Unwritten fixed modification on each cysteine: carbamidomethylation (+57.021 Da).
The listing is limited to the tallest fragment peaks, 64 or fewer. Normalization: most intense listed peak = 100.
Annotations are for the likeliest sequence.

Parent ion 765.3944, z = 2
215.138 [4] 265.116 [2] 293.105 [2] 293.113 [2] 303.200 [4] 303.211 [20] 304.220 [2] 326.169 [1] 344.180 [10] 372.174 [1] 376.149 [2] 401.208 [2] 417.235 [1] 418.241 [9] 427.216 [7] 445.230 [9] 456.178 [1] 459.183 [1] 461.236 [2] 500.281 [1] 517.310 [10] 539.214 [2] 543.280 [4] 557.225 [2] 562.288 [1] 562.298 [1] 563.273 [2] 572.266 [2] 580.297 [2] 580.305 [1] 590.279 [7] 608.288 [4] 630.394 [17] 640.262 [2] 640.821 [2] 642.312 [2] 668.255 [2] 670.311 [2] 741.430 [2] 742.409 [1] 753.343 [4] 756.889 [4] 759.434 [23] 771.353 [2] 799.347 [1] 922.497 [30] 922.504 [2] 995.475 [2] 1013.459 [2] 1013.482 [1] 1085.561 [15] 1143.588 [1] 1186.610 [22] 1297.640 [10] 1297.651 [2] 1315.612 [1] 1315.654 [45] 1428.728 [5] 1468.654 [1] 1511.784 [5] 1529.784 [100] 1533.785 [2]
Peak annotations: 303.211 (y2) | 418.241 (y3) | 517.310 (y4) | 630.394 (y5) | 759.434 (y6) | 922.497 (y7) | 1085.561 (y8) | 543.280 (y8++) | 1186.610 (y9) | 1315.654 (y10) | 1428.728 (y11) | 215.138 (b2) | 344.180 (b3) | 445.230 (b4) | 608.288 (b5) | 771.353 (b6) | 1013.482 (b8) | 401.208 (y3-NH3) | 500.281 (y4-NH3) | 741.430 (y6-H2O) | 742.409 (y6-NH3) | 1297.640 (y10-H2O) | 326.169 (b3-H2O) | 427.216 (b4-H2O) | 590.279 (b5-H2O) | 753.343 (b6-H2O) | 995.475 (b8-H2O) | 417.235 (a4) | 580.297 (a5) | 756.889 (precursor-NH3++) | 1529.784 (precursor) | 265.116 (int(TY)) | 293.113 (int(YE)) | 456.178 (int(YYE)) | 557.225 (int(ETYY))
Suggested sequence: TIETYYELVDKR
Estimated probability: 0.99
PTMs: none; Molecular formula: C69H108N16O23; Theoretical neutral mass: 1528.7773 Da; Error: -2.0 ppm; Bonds covered: 10 of 11; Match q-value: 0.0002; Protein match: 4-hydroxyphenylpyruvate dioxygenase (CCNA_02616, A0A0H3CB33); Residues: 267-278; Organism: Caulobacter vibrioides; Measured neutral mass: 1528.774 Da; Order taken from the database: K11-R12

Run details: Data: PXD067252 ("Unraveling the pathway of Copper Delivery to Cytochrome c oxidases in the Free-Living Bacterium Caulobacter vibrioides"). Species: Caulobacter vibrioides NA1000. The sample: strain: NA1000; material: whole cells. Enzyme used for proteolysis: trypsin. The instrument was timsTOF Pro.